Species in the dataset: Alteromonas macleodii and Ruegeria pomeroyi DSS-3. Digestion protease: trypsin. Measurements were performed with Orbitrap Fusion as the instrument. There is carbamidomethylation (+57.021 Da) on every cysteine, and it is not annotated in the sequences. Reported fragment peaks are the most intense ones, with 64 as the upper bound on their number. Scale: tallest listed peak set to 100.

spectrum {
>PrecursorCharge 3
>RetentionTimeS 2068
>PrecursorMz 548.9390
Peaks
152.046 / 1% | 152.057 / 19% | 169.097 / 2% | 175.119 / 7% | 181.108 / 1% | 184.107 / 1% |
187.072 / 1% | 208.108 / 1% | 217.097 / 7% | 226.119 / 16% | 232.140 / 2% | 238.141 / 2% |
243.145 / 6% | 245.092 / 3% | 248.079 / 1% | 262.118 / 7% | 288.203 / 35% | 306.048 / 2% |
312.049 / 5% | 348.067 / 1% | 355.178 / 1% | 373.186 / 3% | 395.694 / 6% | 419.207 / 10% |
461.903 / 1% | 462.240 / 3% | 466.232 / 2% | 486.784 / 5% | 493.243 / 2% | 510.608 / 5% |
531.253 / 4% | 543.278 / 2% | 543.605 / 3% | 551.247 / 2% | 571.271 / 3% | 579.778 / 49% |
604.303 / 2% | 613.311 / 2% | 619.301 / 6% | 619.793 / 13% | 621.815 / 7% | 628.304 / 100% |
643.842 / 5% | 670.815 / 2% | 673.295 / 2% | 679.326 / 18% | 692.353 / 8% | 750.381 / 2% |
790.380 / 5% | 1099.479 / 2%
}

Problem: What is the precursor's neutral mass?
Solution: Applying (m/z − 1.00728) × 3 yields 1643.795 Da.

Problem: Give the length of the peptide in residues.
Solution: Residue count: 15.

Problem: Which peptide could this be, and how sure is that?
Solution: {"FNKPPAAEGEESRGR": "99%"}

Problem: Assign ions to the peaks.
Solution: 169.097 is int(PA), 175.119 is y1, 187.072 is int(EG), 232.140 is y2, 238.141 is y4(2+), 243.145 is int(NK), 245.092 is b2-NH3, 262.118 is b2, 373.186 is b3-NH3, 395.694 is y7(2+), 419.207 is y12(3+), 461.903 is y13(3+), 466.232 is int(PPAAE), 531.253 is y10(2+), 579.778 is y11(2+), 619.301 is y12-H2O(2+), 619.793 is y12-NH3(2+), 628.304 is y12(2+), 692.353 is y13(2+), 790.380 is y7